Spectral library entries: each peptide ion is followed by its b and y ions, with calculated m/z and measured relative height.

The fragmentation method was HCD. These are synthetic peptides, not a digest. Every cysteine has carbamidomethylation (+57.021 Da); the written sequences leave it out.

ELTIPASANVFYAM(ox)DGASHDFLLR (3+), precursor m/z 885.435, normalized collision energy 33
m/z = 1015.532 i = 100 label = y9
m/z = 175.119 i = 77 label = y1
m/z = 344.182 i = 73 label = b3
m/z = 243.134 i = 72 label = b2
m/z = 548.355 i = 47 label = y4
m/z = 1099.520 i = 39 label = y20^2+
m/z = 1658.763 i = 37 label = y14
m/z = 887.473 i = 29 label = y7
m/z = 1130.559 i = 29 label = y10
m/z = 1511.695 i = 28 label = y13
m/z = 996.536 i = 25 label = b10
m/z = 288.203 i = 22 label = y2
m/z = 879.419 i = 20 label = y15^2+

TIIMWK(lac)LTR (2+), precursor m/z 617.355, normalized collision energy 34
m/z = 1019.571 i = 100 label = y7
m/z = 906.487 i = 74 label = y6
m/z = 775.446 i = 58 label = y5
m/z = 215.139 i = 55 label = b2
m/z = 589.367 i = 18 label = y4
m/z = 175.119 i = 13 label = y1
m/z = 459.264 i = 11 label = b4
m/z = 328.223 i = 10 label = b3
m/z = 389.251 i = 9 label = y3
m/z = 276.167 i = 7 label = y2
m/z = 388.227 i = 5 label = y5^2+
m/z = 453.747 i = 3 label = y6^2+
m/z = 510.289 i = 1 label = y7^2+
m/z = 845.459 i = 1 label = b6
m/z = 1132.655 i = 1 label = y8
m/z = 423.233 i = 1 label = b6^2+

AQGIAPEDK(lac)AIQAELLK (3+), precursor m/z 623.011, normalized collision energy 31
m/z = 814.503 i = 100 label = y7
m/z = 701.419 i = 89 label = y6
m/z = 147.113 i = 76 label = y1
m/z = 200.103 i = 61 label = b2
m/z = 573.361 i = 61 label = y5
m/z = 885.540 i = 58 label = y8
m/z = 713.893 i = 54 label = y12^2+
m/z = 441.246 i = 43 label = b5
m/z = 257.124 i = 39 label = b3
m/z = 370.208 i = 29 label = b4
m/z = 260.197 i = 29 label = y2
m/z = 502.324 i = 16 label = y4
m/z = 1085.656 i = 15 label = y9
m/z = 782.368 i = 15 label = b8
m/z = 749.412 i = 13 label = y13^2+
m/z = 373.281 i = 11 label = y3
m/z = 1426.779 i = 9 label = y12
m/z = 1053.521 i = 9 label = b10
m/z = 538.298 i = 8 label = b6
m/z = 982.484 i = 7 label = b9
m/z = 407.755 i = 6 label = y7^2+
m/z = 1200.683 i = 6 label = y10
m/z = 351.213 i = 5 label = y6^2+
m/z = 1329.726 i = 5 label = y11
m/z = 491.746 i = 5 label = b9^2+
m/z = 1166.605 i = 5 label = b11
m/z = 187.144 i = 4 label = y3^2+
m/z = 667.341 i = 4 label = b7
m/z = 747.875 i = 3 label = b14^2+
m/z = 527.264 i = 2 label = b10^2+
m/z = 665.367 i = 2 label = y11^2+
m/z = 804.417 i = 2 label = b15^2+
m/z = 1497.816 i = 1 label = y13
m/z = 834.464 i = 1 label = y15^2+

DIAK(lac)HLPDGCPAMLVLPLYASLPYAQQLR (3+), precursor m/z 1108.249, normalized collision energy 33
m/z = 875.473 i = 100 label = y7
m/z = 1519.827 i = 86 label = y13
m/z = 1075.589 i = 27 label = y9
m/z = 1309.690 i = 26 label = y11
m/z = 1146.627 i = 24 label = y10
m/z = 750.414 i = 22 label = b6
m/z = 988.556 i = 19 label = y17^2+
m/z = 988.557 i = 19 label = y8
m/z = 1632.911 i = 14 label = y14
m/z = 175.119 i = 8 label = y1
m/z = 637.330 i = 7 label = b5
m/z = 1422.774 i = 7 label = y12
m/z = 962.494 i = 6 label = b8
m/z = 615.357 i = 6 label = y5
m/z = 416.262 i = 4 label = y3
m/z = 1731.979 i = 3 label = y15
m/z = 760.417 i = 3 label = y13^2+
m/z = 847.467 i = 3 label = b7
m/z = 500.271 i = 3 label = b4
m/z = 1019.516 i = 3 label = b9
m/z = 288.203 i = 2 label = y2
m/z = 778.421 i = 2 label = y6
m/z = 300.155 i = 2 label = b3
m/z = 229.118 i = 2 label = b2

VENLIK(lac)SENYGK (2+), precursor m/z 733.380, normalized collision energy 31
m/z = 897.431 i = 100 label = y7
m/z = 343.161 i = 93 label = b3
m/z = 697.315 i = 86 label = y6
m/z = 229.118 i = 80 label = b2
m/z = 1010.515 i = 79 label = y8
m/z = 147.113 i = 47 label = y1
m/z = 367.198 i = 29 label = y3
m/z = 456.245 i = 28 label = b4
m/z = 204.134 i = 23 label = y2
m/z = 1237.642 i = 22 label = y10
m/z = 1123.599 i = 22 label = y9
m/z = 481.241 i = 21 label = y4
m/z = 610.283 i = 19 label = y5
m/z = 505.761 i = 16 label = y8^2+
m/z = 569.329 i = 15 label = b5
m/z = 856.477 i = 14 label = b7
m/z = 1319.648 i = 3 label = b11
m/z = 769.445 i = 2 label = b6
m/z = 1099.563 i = 1 label = b9

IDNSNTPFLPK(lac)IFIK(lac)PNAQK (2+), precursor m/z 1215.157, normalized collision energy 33
m/z = 557.304 i = 100 label = y5
m/z = 1427.826 i = 45 label = y11
m/z = 757.420 i = 34 label = y6
m/z = 1017.573 i = 21 label = y8
m/z = 1130.657 i = 13 label = y9
m/z = 1785.031 i = 11 label = y14
m/z = 460.251 i = 11 label = y4
m/z = 870.504 i = 9 label = y7
m/z = 229.118 i = 9 label = b2
m/z = 645.284 i = 8 label = b6
m/z = 343.161 i = 7 label = b3
m/z = 714.417 i = 6 label = y11^2+
m/z = 889.405 i = 5 label = b8
m/z = 1687.978 i = 5 label = y13
m/z = 147.113 i = 5 label = y1
m/z = 275.171 i = 4 label = y2
m/z = 1540.910 i = 4 label = y12
m/z = 1330.773 i = 4 label = y10
m/z = 346.208 i = 4 label = y3
m/z = 430.193 i = 3 label = b4